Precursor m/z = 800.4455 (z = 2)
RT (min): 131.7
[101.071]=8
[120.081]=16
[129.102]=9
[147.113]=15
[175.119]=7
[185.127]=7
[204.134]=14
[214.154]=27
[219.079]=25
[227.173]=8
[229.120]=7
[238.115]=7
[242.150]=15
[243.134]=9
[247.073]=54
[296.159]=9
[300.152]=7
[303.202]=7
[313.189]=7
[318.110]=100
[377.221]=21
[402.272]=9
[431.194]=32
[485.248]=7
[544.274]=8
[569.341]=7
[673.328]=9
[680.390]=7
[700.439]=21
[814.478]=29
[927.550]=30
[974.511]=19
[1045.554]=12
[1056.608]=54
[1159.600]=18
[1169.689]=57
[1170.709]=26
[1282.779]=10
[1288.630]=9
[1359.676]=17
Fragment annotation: 147.113 [y1]; 377.221 [y3]; 700.439 [y6]; 814.478 [y7]; 1056.608 [y9]; 1169.689 [y10]; 1282.779 [y11]; 247.073 [b2]; 318.110 [b3]; 431.194 [b4]; 544.274 [b5]; 673.328 [b6]; 129.102 [y1-H2O]; 219.079 [a2]; 185.127 [int(AL)]; 227.173 [int(LL)]; 243.134 [int(LE)]
Rank 1: DMALLEINPLIVMK, probability 99%
Modifications: none; Monoisotopic mass: 1598.8776 Da; Explained intensity: 62%; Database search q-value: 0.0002; Neutral mass: 1598.876 Da; Residues whose order the peaks leave open: D1-M2, P9-I11, V12-M13
Probable co-eluting peptide: QIAENAGDEASIVVGK, 2+, precursor 800.91. Ions: 204.134 [y2]; 242.150 [b2]; 303.202 [y3]; 402.272 [y4]; 974.511 [y10]; 1045.554 [y11]; 1288.630 [y13]; 1359.676 [y14]

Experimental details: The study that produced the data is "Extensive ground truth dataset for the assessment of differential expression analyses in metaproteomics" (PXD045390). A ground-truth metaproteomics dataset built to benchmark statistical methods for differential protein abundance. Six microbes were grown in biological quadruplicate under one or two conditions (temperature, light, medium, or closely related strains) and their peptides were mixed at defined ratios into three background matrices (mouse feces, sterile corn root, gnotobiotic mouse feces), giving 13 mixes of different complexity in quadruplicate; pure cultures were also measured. The peptides result from digestion with trypsin. How were the spectra acquired? On Orbitrap Exploris 480, using HCD.